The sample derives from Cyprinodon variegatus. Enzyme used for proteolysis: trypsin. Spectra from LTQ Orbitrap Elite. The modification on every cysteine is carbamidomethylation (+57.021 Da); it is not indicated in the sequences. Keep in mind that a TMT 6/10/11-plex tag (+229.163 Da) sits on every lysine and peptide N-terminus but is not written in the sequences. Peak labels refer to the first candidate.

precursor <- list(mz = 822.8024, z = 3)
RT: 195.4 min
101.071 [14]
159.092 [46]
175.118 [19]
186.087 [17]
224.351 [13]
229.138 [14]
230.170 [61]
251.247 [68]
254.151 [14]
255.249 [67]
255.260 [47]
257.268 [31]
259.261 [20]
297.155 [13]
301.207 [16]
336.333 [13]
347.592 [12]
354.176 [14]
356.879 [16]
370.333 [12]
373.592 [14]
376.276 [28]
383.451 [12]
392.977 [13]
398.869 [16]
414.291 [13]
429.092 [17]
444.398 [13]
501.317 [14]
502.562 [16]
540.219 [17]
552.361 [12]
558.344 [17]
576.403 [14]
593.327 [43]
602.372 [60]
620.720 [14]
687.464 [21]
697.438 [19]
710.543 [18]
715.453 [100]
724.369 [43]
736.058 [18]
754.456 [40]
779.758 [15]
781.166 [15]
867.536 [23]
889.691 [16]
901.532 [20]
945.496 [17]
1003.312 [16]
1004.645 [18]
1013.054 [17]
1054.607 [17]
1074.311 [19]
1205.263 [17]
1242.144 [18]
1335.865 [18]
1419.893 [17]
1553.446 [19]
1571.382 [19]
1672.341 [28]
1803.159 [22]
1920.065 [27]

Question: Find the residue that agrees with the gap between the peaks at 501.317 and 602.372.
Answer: With a residue mass of 101.048, threonine (T) matches the gap of 101.055.

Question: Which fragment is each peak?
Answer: {"y1 +R": 175.118, "y6": 697.438, "y7 +G": 754.456, "y8 +I": 867.536, "b1 +A": 301.207, "b2 +I": 414.291, "b3 +S": 501.317, "b4 +T": 602.372, "b5 +L": 715.453, "b6 +W": 901.532, "PQA internal": 297.155, "GPQA internal": 354.176, "immonium Q": 101.071, "immonium W": 159.092, "cleaved tag": 230.170}

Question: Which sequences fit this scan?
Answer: {"AISTLWGQIDVGEIGPQALIR": "99%"}